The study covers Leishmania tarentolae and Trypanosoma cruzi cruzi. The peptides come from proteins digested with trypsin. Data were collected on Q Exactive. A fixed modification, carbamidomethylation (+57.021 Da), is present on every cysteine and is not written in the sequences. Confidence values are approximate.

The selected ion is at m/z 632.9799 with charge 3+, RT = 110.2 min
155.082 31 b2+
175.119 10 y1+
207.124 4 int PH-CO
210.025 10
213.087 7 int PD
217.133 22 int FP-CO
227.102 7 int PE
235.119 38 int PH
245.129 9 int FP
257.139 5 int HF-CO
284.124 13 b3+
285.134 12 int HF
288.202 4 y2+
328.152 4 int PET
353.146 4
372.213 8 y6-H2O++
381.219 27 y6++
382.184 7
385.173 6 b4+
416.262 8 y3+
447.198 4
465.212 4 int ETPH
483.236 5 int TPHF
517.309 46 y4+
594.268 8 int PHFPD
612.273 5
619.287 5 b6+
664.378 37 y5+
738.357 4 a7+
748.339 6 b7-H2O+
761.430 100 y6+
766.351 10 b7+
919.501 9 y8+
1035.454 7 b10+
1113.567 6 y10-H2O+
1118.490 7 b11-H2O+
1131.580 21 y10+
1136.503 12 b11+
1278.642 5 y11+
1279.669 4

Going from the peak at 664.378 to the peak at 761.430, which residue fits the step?
Subtraction gives 97.052, which matches the residue mass of proline (P) (97.053).

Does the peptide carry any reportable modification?
No reportable modification.

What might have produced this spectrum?
GPETPHFPDGTPFTQIR
Conf.: 0.99

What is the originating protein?
Uncharacterized protein (LtaPh_3205800, A0A640KQT1, Leishmania tarentolae), residues 97 to 113.

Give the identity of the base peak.
At m/z 761.430: y6+, corresponding to the last 6 residues (PFTQIR), charge 1+.